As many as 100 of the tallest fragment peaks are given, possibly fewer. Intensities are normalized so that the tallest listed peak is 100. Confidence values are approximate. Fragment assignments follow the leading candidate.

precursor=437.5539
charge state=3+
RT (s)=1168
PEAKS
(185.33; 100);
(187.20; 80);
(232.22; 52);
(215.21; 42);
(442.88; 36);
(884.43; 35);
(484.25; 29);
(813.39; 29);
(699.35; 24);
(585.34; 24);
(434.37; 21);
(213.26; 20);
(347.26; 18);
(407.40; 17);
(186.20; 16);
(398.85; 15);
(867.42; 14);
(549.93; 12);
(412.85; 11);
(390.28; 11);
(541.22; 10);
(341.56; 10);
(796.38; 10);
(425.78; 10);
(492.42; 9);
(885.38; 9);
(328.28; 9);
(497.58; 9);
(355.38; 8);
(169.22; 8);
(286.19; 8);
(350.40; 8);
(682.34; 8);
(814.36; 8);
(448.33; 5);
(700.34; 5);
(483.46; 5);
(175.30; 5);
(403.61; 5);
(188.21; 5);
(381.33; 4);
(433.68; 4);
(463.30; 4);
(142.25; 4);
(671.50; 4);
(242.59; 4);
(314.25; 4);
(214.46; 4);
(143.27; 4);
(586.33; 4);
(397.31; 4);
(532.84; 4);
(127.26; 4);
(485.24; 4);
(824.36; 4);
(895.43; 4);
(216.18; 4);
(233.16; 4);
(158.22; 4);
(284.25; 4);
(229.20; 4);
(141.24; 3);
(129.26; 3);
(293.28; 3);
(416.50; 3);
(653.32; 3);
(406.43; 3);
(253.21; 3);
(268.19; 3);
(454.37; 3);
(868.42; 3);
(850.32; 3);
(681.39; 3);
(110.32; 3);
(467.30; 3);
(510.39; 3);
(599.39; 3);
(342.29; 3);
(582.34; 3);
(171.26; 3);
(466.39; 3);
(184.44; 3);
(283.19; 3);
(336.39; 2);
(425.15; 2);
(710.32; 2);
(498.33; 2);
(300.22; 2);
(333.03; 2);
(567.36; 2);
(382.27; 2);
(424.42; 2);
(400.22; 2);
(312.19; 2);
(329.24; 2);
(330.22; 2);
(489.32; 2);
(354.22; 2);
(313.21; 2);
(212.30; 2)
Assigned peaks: y2 232.22, y3 347.26, y4 484.25, y5 585.34, y6 699.35, y7 813.39, y7^2 407.40, y8 884.43, y8^2 442.88, y9^2 492.42, y10^2 549.93, b2 213.26, b3 328.28, b5 498.33, y2-NH3 215.21, y7-NH3 796.38, y8-NH3 867.42, a2 185.33, a3 300.22, y4 M+1 485.24, y5 M+1 586.33, y6 M+1 700.34, y7 M+1 814.36, y8-NH3 M+1 868.42, y8 M+1 885.38
Sequences that fit:
1. LVDVANNTHDGR: confident
Modifications: none
Calculated mass: 1309.6375 Da
Bonds covered: 9 of 11
From protein: OmpA family protein (N4G62_03365, A0ABU5LM94)
Neutral mass: 1309.640 Da
Order not shown by the fragments: L1-V2, G11-R12

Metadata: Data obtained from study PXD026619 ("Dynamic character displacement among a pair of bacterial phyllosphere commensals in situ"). The study covers Rhizobium sp. Leaf68 and Sphingomonas sp. Leaf257. Protease for the digest: trypsin. Fragment spectra were generated by HCD and measured on Orbitrap Fusion. Expect fragment mass errors of up to 0.5 m/z.